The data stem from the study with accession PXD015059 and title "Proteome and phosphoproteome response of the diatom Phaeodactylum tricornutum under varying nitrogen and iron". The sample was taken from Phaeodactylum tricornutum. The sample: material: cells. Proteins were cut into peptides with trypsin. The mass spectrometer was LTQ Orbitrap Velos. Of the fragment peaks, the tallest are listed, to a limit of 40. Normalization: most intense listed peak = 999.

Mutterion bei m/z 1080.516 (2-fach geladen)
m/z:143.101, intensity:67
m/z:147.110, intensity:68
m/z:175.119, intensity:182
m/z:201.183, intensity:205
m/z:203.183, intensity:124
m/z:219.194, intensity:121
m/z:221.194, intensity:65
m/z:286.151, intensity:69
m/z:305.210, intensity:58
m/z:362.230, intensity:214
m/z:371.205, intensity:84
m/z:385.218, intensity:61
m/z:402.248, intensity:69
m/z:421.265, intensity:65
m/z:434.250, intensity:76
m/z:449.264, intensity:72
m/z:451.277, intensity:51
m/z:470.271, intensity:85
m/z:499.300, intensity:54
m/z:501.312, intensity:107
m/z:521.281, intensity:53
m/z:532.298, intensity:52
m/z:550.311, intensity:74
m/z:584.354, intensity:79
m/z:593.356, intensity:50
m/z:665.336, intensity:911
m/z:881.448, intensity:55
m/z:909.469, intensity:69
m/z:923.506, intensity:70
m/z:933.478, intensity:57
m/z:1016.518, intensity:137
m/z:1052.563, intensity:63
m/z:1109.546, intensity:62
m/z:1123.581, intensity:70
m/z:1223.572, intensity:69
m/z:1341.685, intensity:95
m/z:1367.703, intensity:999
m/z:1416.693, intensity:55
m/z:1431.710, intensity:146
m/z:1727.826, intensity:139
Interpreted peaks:
175.12 y1 +R
402.25 y3 +VQ
501.31 y4 +V
362.23 b1 +[iTRAQ8plex]-G
449.26 b2 +S
550.31 b3 +T
665.34 b4 +D
909.47 b6 +PF
1109.55 b8 +AE
1223.57 b9 +N
286.15 y2-NH3
385.22 y3-NH3
532.30 b3-H2O
421.27 a2
305.21 whole tag
Top hit: [iTRAQ8plex]-GSTDPFAENAAM[Oxidation]M[Oxidation]VVQR, 99%
Modified residues: an iTRAQ 8-plex tag on the N-terminus, oxidation on M12 and oxidation on M13; Chemical formula: C83[13C]7H146N25[15N]O31S2; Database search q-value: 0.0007; From protein: SET domain-containing protein (PTTT1_LOCUS2480, A0A8J9RY90); Location: 230-246; Species: Phaeodactylum tricornutum; Neutral mass: 2159.017 Da; Stretches of unproven order: P5-F6, A7-E8, A10-M13, V15-Q16